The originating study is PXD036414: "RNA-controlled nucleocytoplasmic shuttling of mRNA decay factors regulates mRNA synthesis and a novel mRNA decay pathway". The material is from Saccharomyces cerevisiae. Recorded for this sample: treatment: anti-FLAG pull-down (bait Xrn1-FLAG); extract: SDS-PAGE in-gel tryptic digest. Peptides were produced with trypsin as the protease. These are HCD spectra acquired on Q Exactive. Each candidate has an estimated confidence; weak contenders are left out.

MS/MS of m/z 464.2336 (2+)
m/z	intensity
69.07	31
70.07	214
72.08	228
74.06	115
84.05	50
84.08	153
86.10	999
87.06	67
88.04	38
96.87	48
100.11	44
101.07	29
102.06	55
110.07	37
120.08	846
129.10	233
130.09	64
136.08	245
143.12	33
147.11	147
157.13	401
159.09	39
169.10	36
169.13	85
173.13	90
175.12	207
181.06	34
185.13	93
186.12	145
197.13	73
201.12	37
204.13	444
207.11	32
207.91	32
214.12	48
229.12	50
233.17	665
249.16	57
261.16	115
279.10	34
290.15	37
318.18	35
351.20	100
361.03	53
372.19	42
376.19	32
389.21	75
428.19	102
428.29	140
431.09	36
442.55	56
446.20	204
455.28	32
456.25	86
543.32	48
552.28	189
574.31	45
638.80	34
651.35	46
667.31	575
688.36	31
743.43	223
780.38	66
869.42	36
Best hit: FLDYVDR
Match probability: 99%
Modified residues: none
Molecular formula: C43H62N10O13
Theoretical neutral mass: 926.4498 Da
Mass error: +3.1 ppm
Explained intensity: 51%
Bond coverage: 6 of 6
Neutral mass: 926.453 Da
Annotation: 175.12 = y1; 290.15 = y2; 389.21 = y3; 552.28 = y4; 667.31 = y5; 780.38 = y6; 261.16 = b2; 376.19 = b3; 372.19 = y3-NH3; 233.17 = a2; 201.12 = LD-CO internal; 229.12 = LD internal; 279.10 = DY internal; 72.08 = V immonium; 86.10 = L/I immonium; 88.04 = D immonium; 120.08 = F immonium; 136.08 = Y immonium